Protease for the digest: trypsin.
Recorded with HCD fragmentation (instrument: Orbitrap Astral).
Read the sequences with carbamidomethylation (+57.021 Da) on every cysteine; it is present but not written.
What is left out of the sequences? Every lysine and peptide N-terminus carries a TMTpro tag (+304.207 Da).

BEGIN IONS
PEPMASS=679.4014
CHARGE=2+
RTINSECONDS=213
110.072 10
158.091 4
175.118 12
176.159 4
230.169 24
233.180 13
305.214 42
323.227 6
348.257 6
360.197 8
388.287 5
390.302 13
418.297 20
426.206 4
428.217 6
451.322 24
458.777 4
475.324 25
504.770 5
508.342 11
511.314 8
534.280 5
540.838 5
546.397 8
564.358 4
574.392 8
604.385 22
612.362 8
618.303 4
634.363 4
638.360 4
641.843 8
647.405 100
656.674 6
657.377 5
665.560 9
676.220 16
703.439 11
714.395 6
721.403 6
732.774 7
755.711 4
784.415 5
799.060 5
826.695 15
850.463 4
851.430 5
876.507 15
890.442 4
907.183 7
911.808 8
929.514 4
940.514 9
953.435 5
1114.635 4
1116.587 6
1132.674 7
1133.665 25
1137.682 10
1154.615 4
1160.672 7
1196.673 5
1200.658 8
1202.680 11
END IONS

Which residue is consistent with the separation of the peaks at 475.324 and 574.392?
With a residue mass of 99.068, valine (V) matches the gap of 99.068.

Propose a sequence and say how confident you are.
LGVEM[Oxidation]GK [very high]

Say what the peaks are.
intact tag (305.214); a1 (390.302); b1 (418.297); y1 (451.322); b2 (475.324); y2 (508.342); a3 (546.397); b3 (574.392); y3-NH3 (638.360); precursor-CH4SO(2+) (647.405); b4 (703.439); y4 (784.415); b5 (850.463); y6 (940.514)

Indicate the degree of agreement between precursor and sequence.
The expected m/z is 679.4039, making the error -3.7 ppm.